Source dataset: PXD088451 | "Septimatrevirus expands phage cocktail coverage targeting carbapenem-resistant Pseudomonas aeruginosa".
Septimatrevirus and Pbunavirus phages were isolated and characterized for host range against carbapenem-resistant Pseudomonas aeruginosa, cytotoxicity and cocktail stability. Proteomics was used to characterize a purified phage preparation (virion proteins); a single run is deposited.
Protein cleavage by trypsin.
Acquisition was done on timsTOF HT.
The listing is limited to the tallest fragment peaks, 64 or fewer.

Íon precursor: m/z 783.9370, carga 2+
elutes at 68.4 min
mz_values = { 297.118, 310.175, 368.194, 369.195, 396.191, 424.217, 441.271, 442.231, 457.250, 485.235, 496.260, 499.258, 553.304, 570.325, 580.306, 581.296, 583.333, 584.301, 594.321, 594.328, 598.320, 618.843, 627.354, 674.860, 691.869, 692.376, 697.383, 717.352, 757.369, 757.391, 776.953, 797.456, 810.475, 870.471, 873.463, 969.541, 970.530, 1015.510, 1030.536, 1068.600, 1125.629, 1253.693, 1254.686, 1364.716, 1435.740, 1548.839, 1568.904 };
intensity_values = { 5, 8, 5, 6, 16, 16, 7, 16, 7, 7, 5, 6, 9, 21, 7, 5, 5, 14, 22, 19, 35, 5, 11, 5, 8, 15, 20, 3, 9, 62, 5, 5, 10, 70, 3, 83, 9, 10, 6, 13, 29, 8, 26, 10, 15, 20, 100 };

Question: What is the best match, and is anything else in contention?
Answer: LAEQGVVIYGINYK (prob. 0.99)

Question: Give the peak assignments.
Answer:
- 310.175: y2
- 424.217: y3
- 442.231: b4
- 499.258: b5
- 570.325: a6
- 580.306: b6-H2O
- 581.296: b6-NH3
- 594.321: y5
- 598.320: b6
- 618.843: y11-NH3^2
- 627.354: y11^2
- 691.869: y12^2
- 697.383: b7
- 757.391: y6
- 810.475: b8
- 870.471: y7
- 969.541: y8
- 1068.600: y9
- 1125.629: y10
- 1253.693: y11
- 1364.716: y12-H2O
- 1435.740: y13-H2O